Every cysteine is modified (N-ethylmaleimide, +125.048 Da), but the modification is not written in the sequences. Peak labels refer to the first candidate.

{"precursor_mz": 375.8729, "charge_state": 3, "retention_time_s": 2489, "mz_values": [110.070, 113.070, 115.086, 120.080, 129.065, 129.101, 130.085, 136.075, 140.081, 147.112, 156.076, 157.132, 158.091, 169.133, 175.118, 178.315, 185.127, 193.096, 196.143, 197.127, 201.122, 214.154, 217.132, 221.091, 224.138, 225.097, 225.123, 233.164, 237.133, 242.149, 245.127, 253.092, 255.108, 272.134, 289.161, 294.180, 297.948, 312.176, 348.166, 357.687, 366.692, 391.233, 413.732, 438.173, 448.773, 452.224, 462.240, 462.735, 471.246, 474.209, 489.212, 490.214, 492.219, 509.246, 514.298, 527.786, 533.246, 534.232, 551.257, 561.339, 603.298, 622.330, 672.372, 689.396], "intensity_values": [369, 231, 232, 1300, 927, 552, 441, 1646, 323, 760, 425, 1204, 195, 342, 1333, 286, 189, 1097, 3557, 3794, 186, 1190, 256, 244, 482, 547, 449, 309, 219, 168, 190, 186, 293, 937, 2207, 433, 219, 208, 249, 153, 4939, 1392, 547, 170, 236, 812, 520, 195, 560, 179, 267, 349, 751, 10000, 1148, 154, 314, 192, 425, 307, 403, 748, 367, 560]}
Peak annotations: 147.11 y1, 294.18 y2, 391.23 y3, 561.34 y5, 689.40 y6, 413.73 y7++, 471.25 y8++, 527.79 y9++, 185.13 b2, 129.10 y1-H2O, 130.09 y1-NH3, 672.37 y6-NH3, 462.24 y8-H2O++, 462.74 y8-NH3++, 157.13 a2, 110.07 immonium H, 120.08 immonium F
Putative peptide: ALDHQGIPFK - 0.99
Molecular formula: C52H80N14O14
Precursor mass error: -0.9 ppm
Matched intensity: 18%
Bond coverage: 8 of 9
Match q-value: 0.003
Precursor neutral mass: 1124.597 Da

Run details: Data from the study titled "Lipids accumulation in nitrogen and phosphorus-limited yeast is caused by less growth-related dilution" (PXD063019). Organisms in this study: Yarrowia lipolytica and Rhodotorula toruloides. Sample details: strain: IFO0880; material: cells; method: label-free data-dependent acquisition, Orbitrap Fusion Lumos. Proteins were proteolysed with trypsin. Ion dissociation was performed by HCD.